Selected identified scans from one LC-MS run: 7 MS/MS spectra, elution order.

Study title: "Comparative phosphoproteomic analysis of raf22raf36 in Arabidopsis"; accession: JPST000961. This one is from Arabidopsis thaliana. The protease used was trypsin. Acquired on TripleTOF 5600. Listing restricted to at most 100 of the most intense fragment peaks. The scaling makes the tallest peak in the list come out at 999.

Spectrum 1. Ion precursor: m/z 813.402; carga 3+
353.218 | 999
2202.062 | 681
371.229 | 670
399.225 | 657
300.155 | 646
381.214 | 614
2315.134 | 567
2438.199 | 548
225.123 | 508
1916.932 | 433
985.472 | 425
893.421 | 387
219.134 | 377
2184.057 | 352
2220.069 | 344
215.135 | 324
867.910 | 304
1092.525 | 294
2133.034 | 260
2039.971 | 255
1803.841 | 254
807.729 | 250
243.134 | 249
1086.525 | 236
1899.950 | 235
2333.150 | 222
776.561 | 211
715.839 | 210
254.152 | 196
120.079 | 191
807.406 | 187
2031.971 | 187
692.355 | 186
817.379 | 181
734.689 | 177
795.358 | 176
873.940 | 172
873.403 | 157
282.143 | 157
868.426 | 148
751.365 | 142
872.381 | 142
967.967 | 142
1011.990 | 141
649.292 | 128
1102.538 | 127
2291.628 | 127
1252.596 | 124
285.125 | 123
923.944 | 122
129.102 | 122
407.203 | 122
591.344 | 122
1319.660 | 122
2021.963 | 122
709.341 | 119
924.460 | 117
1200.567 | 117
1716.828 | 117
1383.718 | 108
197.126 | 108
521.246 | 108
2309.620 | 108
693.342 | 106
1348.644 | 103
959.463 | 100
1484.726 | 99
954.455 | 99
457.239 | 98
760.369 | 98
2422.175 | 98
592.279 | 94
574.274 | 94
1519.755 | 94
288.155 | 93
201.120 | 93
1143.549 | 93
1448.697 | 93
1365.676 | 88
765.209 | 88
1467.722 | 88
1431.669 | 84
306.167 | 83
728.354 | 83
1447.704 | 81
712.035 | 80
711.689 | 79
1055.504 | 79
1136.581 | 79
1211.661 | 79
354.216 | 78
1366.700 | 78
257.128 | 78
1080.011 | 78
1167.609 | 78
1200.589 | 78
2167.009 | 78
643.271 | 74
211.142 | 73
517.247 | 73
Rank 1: ELGVPIVM[Oxidation]HDYLTGGFTANTSLS - 98%
Protein's organism: Arabidopsis thaliana
Annotated peaks: b21-H2O = 2202.062, a4 = 371.229, b4 = 399.225, b3 = 300.155, b4-H2O = 381.214, b22-H2O = 2315.134, p = 2438.199, b2-H2O = 225.123, y2 = 219.134, b21 = 2220.069, b20 = 2133.034, y19 = 2039.971, p-NH3+++ = 807.729, b2 = 243.134, b18-H2O = 1899.950, b22 = 2333.150, GVP internal = 254.152, immonium F = 120.079, p-H2O+++ = 807.406, b19 = 2031.971, b12++ = 692.355, b3-H2O = 282.143, y19-NH3++ = 1011.990, b11-H2O = 1252.596, b6-H2O = 591.344, y19-H2O = 2021.963, y7 = 693.342, y10 = 954.455, y3-H2O = 288.155, y2-H2O = 201.120, b12-H2O = 1365.676, y3 = 306.167, y11 = 1055.504, PI internal = 211.142

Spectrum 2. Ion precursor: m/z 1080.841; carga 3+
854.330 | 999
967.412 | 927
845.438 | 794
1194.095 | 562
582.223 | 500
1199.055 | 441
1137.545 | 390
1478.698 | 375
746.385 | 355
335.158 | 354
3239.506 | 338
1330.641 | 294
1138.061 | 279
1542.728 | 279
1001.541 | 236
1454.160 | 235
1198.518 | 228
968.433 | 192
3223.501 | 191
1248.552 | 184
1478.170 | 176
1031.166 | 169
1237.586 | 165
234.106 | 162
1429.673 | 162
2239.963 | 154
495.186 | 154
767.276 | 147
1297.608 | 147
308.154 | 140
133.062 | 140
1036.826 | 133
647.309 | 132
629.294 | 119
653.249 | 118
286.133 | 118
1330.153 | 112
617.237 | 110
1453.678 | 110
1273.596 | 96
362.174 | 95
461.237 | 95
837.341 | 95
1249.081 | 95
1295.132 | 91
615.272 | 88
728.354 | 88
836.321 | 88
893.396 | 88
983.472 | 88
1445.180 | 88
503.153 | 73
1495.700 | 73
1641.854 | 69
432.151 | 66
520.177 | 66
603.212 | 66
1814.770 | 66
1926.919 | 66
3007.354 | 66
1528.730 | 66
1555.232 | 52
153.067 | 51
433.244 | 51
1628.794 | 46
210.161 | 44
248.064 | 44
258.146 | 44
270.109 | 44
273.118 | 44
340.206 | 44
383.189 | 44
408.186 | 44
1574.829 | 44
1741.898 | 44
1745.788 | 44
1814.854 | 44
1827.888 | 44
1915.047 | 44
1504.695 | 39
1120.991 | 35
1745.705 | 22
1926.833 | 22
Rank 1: GDIPTYVVGVNAELYSHEDTIISNASC[Carbamidomethyl]TTN - 99%
Annotated peaks: y8 = 854.330, y9 = 967.412, b8 = 845.438, b22++ = 1194.095, y5 = 582.223, b21++ = 1137.545, b7 = 746.385, y3 = 335.158, b10 = 1001.541, y22++ = 1198.518, y27++ = 1478.170, b23++ = 1237.586, y2 = 234.106, y26++ = 1429.673, y20 = 2239.963, y4 = 495.186, y24++ = 1297.608, y1 = 133.062, b6 = 647.309, b6-H2O = 629.294, y6 = 653.249, b25++ = 1330.153, b27++ = 1453.678, PTYV internal = 461.237, b7-H2O = 728.354, y8-H2O = 836.321, b27-NH3++ = 1445.180, b28-NH3++ = 1495.700, b18-H2O = 1926.919, b28 = 3007.354, a3 = 258.146, SNA internal = 273.118, b4 = 383.189

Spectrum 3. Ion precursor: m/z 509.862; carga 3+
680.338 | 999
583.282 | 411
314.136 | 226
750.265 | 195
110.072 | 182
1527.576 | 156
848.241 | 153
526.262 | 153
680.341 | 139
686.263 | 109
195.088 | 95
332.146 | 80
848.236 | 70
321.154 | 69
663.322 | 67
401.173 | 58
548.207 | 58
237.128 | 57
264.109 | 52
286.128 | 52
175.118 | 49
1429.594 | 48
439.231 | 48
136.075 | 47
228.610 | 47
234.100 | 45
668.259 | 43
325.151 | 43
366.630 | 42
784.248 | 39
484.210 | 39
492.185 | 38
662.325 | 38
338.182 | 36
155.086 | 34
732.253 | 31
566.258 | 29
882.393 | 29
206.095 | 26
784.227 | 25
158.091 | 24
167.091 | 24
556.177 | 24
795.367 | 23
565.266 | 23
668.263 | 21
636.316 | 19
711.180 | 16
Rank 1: HGHS[Phospho]M[Oxidation]SDPGSTYR - 95%
Annotated peaks: y6 = 680.338, y5 = 583.282, b3-H2O = 314.136, b7-H3PO4 = 750.265, immonium H = 110.072, p = 1527.576, b7 = 848.241, y4 = 526.262, b2 = 195.088, b3 = 332.146, y2-NH3 = 321.154, b4-H3PO4 = 401.173, b5-H3PO4 = 548.207, y1 = 175.118, y3 = 439.231, immonium Y = 136.075, y6-H2O = 662.325, y2 = 338.182, y5-NH3 = 566.258, y8 = 882.393, y1-NH3 = 158.091, a2 = 167.091, y7 = 795.367, y5-H2O = 565.266

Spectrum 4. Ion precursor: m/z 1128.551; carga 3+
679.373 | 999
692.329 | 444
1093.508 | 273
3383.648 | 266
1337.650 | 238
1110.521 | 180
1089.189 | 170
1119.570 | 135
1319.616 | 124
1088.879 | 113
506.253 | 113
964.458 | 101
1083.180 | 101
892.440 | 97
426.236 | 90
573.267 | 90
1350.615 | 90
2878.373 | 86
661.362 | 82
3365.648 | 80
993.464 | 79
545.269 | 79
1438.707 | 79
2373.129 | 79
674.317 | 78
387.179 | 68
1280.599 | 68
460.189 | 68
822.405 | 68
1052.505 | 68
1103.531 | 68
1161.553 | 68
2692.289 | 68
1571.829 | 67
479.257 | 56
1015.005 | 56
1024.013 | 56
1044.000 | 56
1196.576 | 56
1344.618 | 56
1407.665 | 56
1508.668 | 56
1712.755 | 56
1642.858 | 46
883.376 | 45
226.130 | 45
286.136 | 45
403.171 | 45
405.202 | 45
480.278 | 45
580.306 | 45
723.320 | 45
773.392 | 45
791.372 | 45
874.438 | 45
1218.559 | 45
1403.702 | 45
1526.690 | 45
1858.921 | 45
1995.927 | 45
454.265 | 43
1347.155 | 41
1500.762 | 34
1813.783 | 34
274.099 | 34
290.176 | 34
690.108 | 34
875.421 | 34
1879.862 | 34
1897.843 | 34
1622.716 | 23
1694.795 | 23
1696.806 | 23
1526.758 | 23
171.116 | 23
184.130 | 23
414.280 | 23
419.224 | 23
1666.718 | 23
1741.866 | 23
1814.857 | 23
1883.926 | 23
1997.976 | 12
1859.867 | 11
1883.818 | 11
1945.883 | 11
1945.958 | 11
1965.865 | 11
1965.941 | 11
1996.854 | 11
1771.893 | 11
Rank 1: VTPQPGVPPEEAGAAVAAESSTGTWTTVWTDGLT - 90%
Annotated peaks: b7 = 679.373, y6 = 692.329, p = 3383.648, y12 = 1337.650, y12-H2O = 1319.616, y5 = 506.253, y8 = 892.440, b4 = 426.236, b29 = 2878.373, b7-H2O = 661.362, y13 = 1438.707, b25-H2O = 2373.129, y6-H2O = 674.317, y11 = 1280.599, y10-H2O = 1161.553, b28 = 2692.289, b17 = 1571.829, b18 = 1642.858, y4 = 405.202, b6 = 580.306, y7-H2O = 773.392, y8-H2O = 874.438, b20 = 1858.921, b16 = 1500.762, y3 = 290.176, b21 = 1945.958, b19 = 1771.893

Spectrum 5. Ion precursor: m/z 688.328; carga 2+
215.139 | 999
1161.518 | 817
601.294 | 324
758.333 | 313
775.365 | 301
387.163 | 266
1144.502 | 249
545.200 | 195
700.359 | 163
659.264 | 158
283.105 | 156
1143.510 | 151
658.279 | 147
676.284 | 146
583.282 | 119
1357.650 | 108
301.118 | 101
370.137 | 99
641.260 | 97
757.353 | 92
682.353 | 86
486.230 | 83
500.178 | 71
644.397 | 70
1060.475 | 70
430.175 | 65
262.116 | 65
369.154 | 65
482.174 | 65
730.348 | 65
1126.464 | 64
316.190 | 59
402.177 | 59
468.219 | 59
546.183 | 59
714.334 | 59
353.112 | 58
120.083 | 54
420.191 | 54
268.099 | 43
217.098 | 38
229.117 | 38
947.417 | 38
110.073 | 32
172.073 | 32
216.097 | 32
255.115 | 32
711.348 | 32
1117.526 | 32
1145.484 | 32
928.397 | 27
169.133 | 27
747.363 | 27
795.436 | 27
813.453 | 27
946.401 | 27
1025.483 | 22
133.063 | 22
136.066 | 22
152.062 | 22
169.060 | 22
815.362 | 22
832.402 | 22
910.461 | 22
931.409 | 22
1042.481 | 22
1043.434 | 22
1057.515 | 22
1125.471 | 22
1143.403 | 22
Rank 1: EGNFDLVGNNTPV - 99%
Annotated peaks: y2 = 215.139, b11 = 1161.518, y6 = 601.294, b7-NH3 = 758.333, b7 = 775.365, GNNT internal = 387.163, b11-NH3 = 1144.502, b5-H2O = 545.200, y7 = 700.359, b6-NH3 = 659.264, b3-H2O = 283.105, b11-H2O = 1143.510, b6-H2O = 658.279, b6 = 676.284, y6-H2O = 583.282, b3 = 301.118, b7-H2O = 757.353, y7-H2O = 682.353, b10 = 1060.475, b4-H2O = 430.175, y3 = 316.190, b5-NH3 = 546.183, immonium F = 120.083, DL internal = 229.117, GN internal = 172.073, NT internal = 216.097, b9-H2O = 928.397, y8-H2O = 795.436, y8 = 813.453, b2-H2O = 169.060, b8-NH3 = 815.362, y9-H2O = 910.461, b10-NH3 = 1043.434, y10-H2O = 1057.515

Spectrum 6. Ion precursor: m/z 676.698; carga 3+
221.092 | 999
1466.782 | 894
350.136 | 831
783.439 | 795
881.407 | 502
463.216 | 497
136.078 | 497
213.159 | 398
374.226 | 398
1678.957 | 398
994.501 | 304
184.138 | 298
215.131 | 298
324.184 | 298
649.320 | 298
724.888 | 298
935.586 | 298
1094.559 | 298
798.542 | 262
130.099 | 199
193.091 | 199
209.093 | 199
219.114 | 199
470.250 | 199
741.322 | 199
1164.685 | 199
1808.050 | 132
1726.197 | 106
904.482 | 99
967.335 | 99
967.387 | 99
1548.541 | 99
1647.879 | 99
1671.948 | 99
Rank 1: GYELVSGGTDNHLVLVNLK - 90%
Annotated peaks: b2 = 221.092, y14 = 1466.782, b3 = 350.136, y15++ = 783.439, b4 = 463.216, immonium Y = 136.078, LV internal = 213.159, y16 = 1678.957, b6 = 649.320, y14-H2O++ = 724.888, y8 = 935.586, y7 = 798.542, y10 = 1164.685, y17++ = 904.482

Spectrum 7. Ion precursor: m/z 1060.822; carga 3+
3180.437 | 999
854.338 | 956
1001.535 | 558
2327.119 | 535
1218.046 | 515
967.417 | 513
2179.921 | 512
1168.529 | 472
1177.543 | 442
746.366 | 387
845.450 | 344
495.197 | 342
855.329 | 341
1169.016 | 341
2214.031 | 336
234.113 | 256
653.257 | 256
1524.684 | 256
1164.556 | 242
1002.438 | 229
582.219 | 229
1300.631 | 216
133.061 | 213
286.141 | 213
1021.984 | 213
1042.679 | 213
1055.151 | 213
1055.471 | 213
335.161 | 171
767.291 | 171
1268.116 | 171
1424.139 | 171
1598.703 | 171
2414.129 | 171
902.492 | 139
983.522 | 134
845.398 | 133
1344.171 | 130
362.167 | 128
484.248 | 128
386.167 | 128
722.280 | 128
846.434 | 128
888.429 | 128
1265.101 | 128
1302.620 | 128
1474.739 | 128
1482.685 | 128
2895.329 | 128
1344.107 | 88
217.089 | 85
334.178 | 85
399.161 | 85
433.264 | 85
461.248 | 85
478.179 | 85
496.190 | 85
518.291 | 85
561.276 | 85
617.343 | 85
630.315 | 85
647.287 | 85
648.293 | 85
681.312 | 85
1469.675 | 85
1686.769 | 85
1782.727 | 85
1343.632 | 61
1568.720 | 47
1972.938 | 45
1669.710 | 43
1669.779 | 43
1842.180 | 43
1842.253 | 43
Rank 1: GDIPTYVVGVNADAYSHDEPIISNASC[Carbamidomethyl]TTN - 90%
Annotated peaks: p = 3180.437, y8 = 854.338, b10 = 1001.535, b22 = 2327.119, y23++ = 1218.046, y9 = 967.417, y20 = 2179.921, y22++ = 1168.529, y11 = 1177.543, b7 = 746.366, b8 = 845.450, b21 = 2214.031, y6 = 653.257, b29++ = 1524.684, b19++ = 1002.438, y5 = 582.219, y1 = 133.061, b3 = 286.141, p-NH3+++ = 1055.151, y3 = 335.161, y7 = 767.291, b23 = 2414.129, b10-H2O = 983.522, b5 = 484.248, y27 = 2895.329, b26++ = 1343.632